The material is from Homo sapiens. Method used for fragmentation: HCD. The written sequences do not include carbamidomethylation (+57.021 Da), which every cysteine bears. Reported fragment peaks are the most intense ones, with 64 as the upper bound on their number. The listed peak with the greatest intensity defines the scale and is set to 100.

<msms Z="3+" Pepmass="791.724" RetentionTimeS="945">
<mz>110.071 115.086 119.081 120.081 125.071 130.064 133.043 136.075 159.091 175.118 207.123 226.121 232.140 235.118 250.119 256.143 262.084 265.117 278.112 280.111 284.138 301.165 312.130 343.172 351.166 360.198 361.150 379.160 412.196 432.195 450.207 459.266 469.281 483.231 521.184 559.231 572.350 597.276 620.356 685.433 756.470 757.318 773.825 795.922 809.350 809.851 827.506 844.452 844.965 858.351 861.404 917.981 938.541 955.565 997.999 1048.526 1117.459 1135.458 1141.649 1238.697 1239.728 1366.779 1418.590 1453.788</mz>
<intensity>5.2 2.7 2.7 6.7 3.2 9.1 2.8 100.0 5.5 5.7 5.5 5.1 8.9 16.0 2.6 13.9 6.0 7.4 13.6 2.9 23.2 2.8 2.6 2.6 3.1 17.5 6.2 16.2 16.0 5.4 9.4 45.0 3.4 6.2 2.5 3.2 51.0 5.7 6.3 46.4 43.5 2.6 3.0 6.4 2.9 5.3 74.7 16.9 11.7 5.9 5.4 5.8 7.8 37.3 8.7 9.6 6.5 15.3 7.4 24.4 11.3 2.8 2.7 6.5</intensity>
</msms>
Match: GGYTCFPHSQPWQAALLVQGR (prob. 0.99)
Calculated monoisotopic mass: 2372.1484 Da | From protein: Kallikrein-13 (KLK13, Q9UKR3) | Taxon: Homo sapiens
Peak assignments: 136.075 = imm. Y; 827.506 = y8; 572.350 = y5; 685.433 = y6; 459.266 = y4; 756.470 = y7; 955.565 = y9; 1238.697 = y11; 284.138 = internal PW; 360.198 = y3; 844.452 = y15(2+); 379.160 = b4; 235.118 = internal PH; 412.196 = internal QPW; 1135.458 = b10; 256.143 = internal PW-CO; 278.112 = b3; 1048.526 = y18(2+); 450.207 = internal PHSQ; 232.140 = y2; 997.999 = y17(2+); 938.541 = y9-NH3; 1141.649 = y10; 265.117 = internal YT; 120.081 = imm. F; 1453.788 = y13; 795.922 = y14(2+); 361.150 = b4-H2O; 483.231 = internal PWQA; 262.084 = internal TC; 917.981 = y16(2+); 175.118 = y1; 207.123 = internal PH-CO; 159.091 = imm. W; 809.851 = b14(2+) isotope; 110.071 = imm. H; 559.231 = b10-H2O(2+); 351.166 = a4; 773.825 = b13(2+); 809.350 = b14(2+); 133.043 = imm. C(cam); 1418.590 = b12; 250.119 = a3; 343.172 = y3-NH3; 521.184 = b5-H2O